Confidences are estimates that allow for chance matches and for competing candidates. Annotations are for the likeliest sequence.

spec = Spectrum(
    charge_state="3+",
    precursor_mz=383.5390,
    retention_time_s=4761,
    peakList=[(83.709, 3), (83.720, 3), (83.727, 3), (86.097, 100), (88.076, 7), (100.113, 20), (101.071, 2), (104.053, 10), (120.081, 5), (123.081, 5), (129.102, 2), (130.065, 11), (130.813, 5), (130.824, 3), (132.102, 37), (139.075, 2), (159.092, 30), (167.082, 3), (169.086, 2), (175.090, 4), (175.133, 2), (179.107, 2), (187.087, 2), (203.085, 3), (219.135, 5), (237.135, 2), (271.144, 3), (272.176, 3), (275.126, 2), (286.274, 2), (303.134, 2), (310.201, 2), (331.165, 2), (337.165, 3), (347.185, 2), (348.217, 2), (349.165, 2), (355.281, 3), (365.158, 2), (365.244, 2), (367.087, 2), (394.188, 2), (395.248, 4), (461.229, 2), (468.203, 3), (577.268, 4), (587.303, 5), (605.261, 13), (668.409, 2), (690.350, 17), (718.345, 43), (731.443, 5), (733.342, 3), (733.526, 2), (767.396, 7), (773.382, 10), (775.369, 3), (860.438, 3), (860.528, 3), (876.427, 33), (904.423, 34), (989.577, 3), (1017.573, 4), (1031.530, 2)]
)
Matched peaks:
y1 +L 132.102
b2 +MA 203.085
b4 +QH 468.203
b5 +H 605.261
b5^2+ 303.134
b6 +L 718.345
b7 +W 904.423
a2 175.090
a5 577.268
a6 690.350
a7 876.427
internal HH 275.126
immonium L/I 86.097
immonium Q 101.071
immonium M 104.053
immonium W 159.092
Peptide: MAQHHLWIL (confidence 99%)
Theoretical neutral mass: 1147.5961 Da; Bonds covered: 6 of 8; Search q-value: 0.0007; Protein match: SLAM family member 5 (CD84, Q9UIB8); Position in protein: 1-9; Species: Homo sapiens; Measured neutral mass: 1147.595 Da; Order taken from the database: M1-A2, Q3-H4

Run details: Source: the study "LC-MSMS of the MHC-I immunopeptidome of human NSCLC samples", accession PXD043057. Sample from Homo sapiens. Conditions of this sample: material: lung tumor tissue; clinical group: non-small cell lung carcinoma; extract: MHC class I immunoprecipitation (W6/32), eluted peptides. No protease step here; the peptides were measured undigested. Instrument | orbitrap.